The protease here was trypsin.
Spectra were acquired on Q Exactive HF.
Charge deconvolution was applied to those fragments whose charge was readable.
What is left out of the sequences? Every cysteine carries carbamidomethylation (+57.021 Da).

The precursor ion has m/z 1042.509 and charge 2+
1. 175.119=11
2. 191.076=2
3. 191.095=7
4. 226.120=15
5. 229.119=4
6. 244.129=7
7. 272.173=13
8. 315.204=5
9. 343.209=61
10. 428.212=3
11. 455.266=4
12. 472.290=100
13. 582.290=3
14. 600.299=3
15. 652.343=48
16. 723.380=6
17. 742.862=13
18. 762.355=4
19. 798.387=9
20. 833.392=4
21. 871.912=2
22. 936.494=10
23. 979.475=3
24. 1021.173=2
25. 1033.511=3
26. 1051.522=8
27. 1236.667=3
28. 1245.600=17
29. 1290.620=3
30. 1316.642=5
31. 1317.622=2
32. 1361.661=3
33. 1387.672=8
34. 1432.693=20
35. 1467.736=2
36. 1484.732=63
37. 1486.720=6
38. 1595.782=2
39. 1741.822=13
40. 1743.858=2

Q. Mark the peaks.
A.
175.119,y(1) +R
343.209,y(3) +PA
652.343,y(6) +PPD
723.380,y(7) +A
936.494,y(10) +AAA
1051.522,y(11) +D
1245.600,y(13) +GH
1316.642,y(14) +A
1387.672,y(15) +A
1484.732,y(16) +P
742.862,y(16)^2
244.129,b(3) +ATA
600.299,b(6) +VEQ
1033.511,b(11)
1290.620,b(14) +DAA
1361.661,b(15) +A
1432.693,b(16) +A
1741.822,b(19) +PPD
798.387,y(17)-NH3^2
226.120,b(3)-H2O
582.290,b(6)-H2O
229.119,int VE

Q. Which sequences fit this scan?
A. ATAVEQPAAGHDAAAAPPDPAR
Confidence in the match: firm
Other possibilities: none